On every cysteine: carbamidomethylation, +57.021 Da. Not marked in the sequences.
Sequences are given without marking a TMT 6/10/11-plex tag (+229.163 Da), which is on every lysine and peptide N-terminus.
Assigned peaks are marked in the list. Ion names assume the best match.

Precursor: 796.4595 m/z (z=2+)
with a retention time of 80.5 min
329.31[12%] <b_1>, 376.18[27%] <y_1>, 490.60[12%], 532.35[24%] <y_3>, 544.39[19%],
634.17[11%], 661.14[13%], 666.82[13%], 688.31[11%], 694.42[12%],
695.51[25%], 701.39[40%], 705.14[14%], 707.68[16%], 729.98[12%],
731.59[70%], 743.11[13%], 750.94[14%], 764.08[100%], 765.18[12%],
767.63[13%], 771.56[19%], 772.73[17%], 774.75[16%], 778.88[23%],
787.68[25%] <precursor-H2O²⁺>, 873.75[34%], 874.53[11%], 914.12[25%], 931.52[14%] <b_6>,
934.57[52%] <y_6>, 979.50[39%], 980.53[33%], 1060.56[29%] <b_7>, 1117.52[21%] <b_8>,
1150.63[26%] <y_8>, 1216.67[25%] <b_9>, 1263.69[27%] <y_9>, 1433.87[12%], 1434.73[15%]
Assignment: VLSECIEGVK, probability 0.99
Mods: only the fixed ones
Elemental formula: C64[13C]8H124N14[15N]2O21S
Monoisotopic mass: 1590.9057 Da
Matched intensity: 30%
Bonds covered: 7 of 9
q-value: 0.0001
Organism: Homo sapiens

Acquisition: The sample derives from Homo sapiens. Sample conditions: fraction: 5. Digestion was done with trypsin. How were the spectra acquired? On Orbitrap Fusion Lumos, using CID. Expect fragment mass errors of up to 0.5 m/z.